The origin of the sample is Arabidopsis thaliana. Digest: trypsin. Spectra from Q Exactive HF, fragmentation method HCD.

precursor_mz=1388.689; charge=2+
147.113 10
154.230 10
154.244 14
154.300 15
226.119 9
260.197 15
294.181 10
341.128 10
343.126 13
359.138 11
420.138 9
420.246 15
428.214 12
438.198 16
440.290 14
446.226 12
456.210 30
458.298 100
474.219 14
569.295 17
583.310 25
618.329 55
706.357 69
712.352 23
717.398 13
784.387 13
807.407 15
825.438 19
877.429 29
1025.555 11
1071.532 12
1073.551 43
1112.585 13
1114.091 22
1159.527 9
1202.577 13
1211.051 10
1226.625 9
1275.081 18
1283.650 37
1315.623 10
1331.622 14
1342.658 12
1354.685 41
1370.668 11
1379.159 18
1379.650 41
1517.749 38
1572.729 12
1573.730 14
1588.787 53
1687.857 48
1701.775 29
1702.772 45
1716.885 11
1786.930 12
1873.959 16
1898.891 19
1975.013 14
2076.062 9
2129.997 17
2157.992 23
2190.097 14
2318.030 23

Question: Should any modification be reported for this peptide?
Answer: No reportable modification.

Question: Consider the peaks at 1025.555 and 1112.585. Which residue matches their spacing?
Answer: The two peaks differ by 87.030; this matches serine (S), residue mass 87.032.

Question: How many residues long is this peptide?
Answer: Peptide length = 27 residues.

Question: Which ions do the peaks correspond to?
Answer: 147.113 [y1+] | 343.126 [b4-H2O+] | 420.246 [y4+] | 446.226 [a5+] | 456.210 [b5-H2O+] | 474.219 [b5+] | 569.295 [b6-H2O+] | 583.310 [y5+] | 712.352 [y6+] | 784.387 [b8-H2O+] | 825.438 [y7+] | 1025.555 [y9+] | 1071.532 [b11-H2O+] | 1112.585 [y10+] | 1226.625 [y11+] | 1283.650 [y12+] | 1354.685 [y13+] | 1517.749 [y14+] | 1588.787 [y15+] | 1687.857 [y16+] | 1786.930 [y17+] | 1873.959 [y18+] | 1975.013 [y19+] | 2076.062 [y20+] | 2190.097 [y21+]

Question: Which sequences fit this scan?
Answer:
  EGSSIINTTSVVAYAGNSSLLEYTATK, 0.90

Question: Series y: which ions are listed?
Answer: y1, y4, y5, y6, y7, y9, y10, y11, y12, y13, y14, y15, y16, y17, y18, y19, y20 and y21.